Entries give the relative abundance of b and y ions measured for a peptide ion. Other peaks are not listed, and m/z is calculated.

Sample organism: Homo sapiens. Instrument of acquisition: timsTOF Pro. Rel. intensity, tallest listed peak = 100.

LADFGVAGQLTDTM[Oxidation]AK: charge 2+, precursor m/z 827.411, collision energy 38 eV
300.1554 50 b3
466.2330 76 y4
504.2453 100 b5
581.2599 62 y5
603.3137 43 b6
674.3508 45 b7
682.3076 81 y6
795.3917 43 y7
859.4308 68 b9
972.5149 43 b10
980.4717 73 y9
1051.5088 52 y10
1150.5773 30 y11
1207.5988 10 y12

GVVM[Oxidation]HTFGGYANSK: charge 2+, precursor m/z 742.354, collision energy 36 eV
234.1448 13 y2
348.1877 100 y3
403.2010 46 b4
419.2249 56 y4
639.3097 52 y6
641.3076 61 b6
696.3311 25 y7
843.3995 61 y8
845.3975 49 b8
944.4472 38 y9
1081.5061 55 y10
1228.5415 51 y11

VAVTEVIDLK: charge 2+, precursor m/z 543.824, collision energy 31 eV
260.1969 62 y2
371.2289 66 b4
375.2238 70 y3
488.3079 61 y4
500.2715 67 b5
587.3763 87 y5
712.4240 56 b7
716.4189 39 y6
817.4666 100 y7
916.5350 73 y8
987.5721 48 y9

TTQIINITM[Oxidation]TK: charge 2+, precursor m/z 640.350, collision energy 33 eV
203.1026 22 b2
248.1605 10 y2
331.1612 46 b3
395.1959 26 y3
444.2453 46 b4
496.2436 63 y4
609.3276 61 y5
671.3723 5 b6
723.3705 31 y6
836.4546 100 y7
885.5040 13 b8
949.5387 35 y8
1077.5973 19 y9
1178.6449 8 y10

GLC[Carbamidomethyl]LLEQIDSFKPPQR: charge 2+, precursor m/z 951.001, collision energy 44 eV
331.1435 37 b3
400.2303 14 y3
444.2275 23 b4
497.2831 100 y4
557.3116 57 b5
625.3780 28 y5
686.3542 20 b6
772.4464 19 y6
814.4128 9 b7
859.4785 16 y7
927.4968 30 b8
974.5054 20 y8
1042.5238 19 b9
1087.5895 4 y9
1129.5558 16 b10
1215.6481 28 y10
1276.6241 32 b11
1344.6907 20 y11
1457.7747 24 y12

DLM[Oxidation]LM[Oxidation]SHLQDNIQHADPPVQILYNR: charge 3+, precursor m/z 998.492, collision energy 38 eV
376.1537 91 b3
452.2252 72 y3
550.3166 96 y9²⁺
636.2731 30 b5
711.8781 78 y12²⁺
722.3340 100 b12²⁺
723.3052 51 b6
806.4519 46 y6
860.3641 45 b7
889.4708 84 y15²⁺
890.4113 17 b15²⁺
946.9843 39 y16²⁺
947.9247 54 b16²⁺
996.4511 67 b17²⁺
1002.5731 13 y8
1067.5557 67 y18²⁺
1099.6259 49 y9
1136.0851 78 y19²⁺
1179.6011 91 y20²⁺
1214.6528 75 y10
1216.5337 26 b10
1253.1188 16 y21²⁺
1271.6251 37 b22²⁺
1285.6899 79 y11

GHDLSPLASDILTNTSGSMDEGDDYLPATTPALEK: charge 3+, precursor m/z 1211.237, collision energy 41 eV
389.2395 9 y3
423.1987 28 b4
464.2609 78 y9²⁺
510.2307 91 b5
520.8030 78 y10²⁺
553.7775 41 b11²⁺
557.3293 61 y5
607.2834 22 b6
610.3195 62 b12²⁺
658.3770 58 y6
720.3675 52 b7
759.4247 20 y7
768.3887 58 b15²⁺
791.4046 23 b8
830.4618 20 y8
840.4154 67 b17²⁺
927.5146 67 y9
949.4517 9 b19²⁺
1005.4540 80 y19²⁺
1006.9651 63 b20²⁺
1040.5986 63 y10
1048.9701 62 y20²⁺
1099.9972 41 b22²⁺
1106.5476 50 b11
1157.5106 33 b23²⁺
1203.6620 28 y11
1207.0392 28 y23²⁺
1215.0240 8 b24²⁺
1219.6317 54 b12
1263.5813 77 y24²⁺
1296.5558 37 b25²⁺
1353.0978 100 b26²⁺
1433.7158 24 y13
1487.6666 50 b29²⁺
1490.7373 41 y14
1678.7773 40 b33²⁺

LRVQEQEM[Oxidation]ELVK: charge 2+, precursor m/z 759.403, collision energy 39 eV
246.1812 30 y2
359.2653 22 y3
369.2609 100 b3
488.3079 36 y4
497.3195 31 b4
626.3621 28 b5
635.3433 29 y5
754.4206 27 b6
764.3859 18 y6
883.4632 36 b7
892.4445 25 y7
1030.4987 44 b8
1149.5457 26 y9
1159.5413 12 b9
1248.6140 11 y10
1272.6252 6 b10
1371.6937 14 b11

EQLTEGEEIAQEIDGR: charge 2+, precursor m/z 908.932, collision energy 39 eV
232.1404 41 y2
258.1085 79 b2
347.1674 100 y3
371.1925 44 b3
460.2514 27 y4
472.2402 9 b4
589.2940 56 y5
601.2828 43 b5
717.3526 82 y6
788.3897 34 y7
901.4738 33 y8
916.3894 40 b8
1030.5164 10 y9
1159.5590 19 y10
1216.5804 9 y11

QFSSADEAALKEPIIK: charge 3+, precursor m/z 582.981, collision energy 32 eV
260.1969 48 y2
363.1663 30 b3
364.2393 41 y6²⁺
373.2809 9 y3
470.3337 100 y4
491.8184 47 y9²⁺
556.3397 37 y10²⁺
599.3763 62 y5
613.8531 65 y11²⁺
636.2624 38 b6
649.3718 72 y12²⁺
692.8878 48 y13²⁺
727.4713 61 y6
736.4037 79 y14²⁺
765.3050 56 b7
809.9380 35 y15²⁺
836.3421 22 b8
840.5553 52 y7
911.5924 54 y8
982.6295 22 y9
1020.4633 32 b10
1111.6721 39 y10
1226.6991 20 y11
1297.7362 39 y12

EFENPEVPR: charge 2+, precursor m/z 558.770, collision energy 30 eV
272.1717 21 y2
277.1183 11 b2
371.2401 8 y3
406.1609 13 b3
500.2827 6 y4
520.2038 7 b4
597.3355 100 y5
711.3784 17 y6
840.4210 15 y7
987.4894 9 y8

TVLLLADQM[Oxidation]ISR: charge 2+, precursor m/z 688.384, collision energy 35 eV
201.1234 40 b2
262.1510 28 y2
314.2074 100 b3
375.2350 21 y3
427.2915 24 b4
522.2704 13 y4
540.3755 40 b5
611.4127 6 b6
650.3290 29 y5
726.4396 20 b7
765.3560 39 y6
836.3931 51 y7
949.4772 57 y8
1062.5612 10 y9
1175.6453 10 y10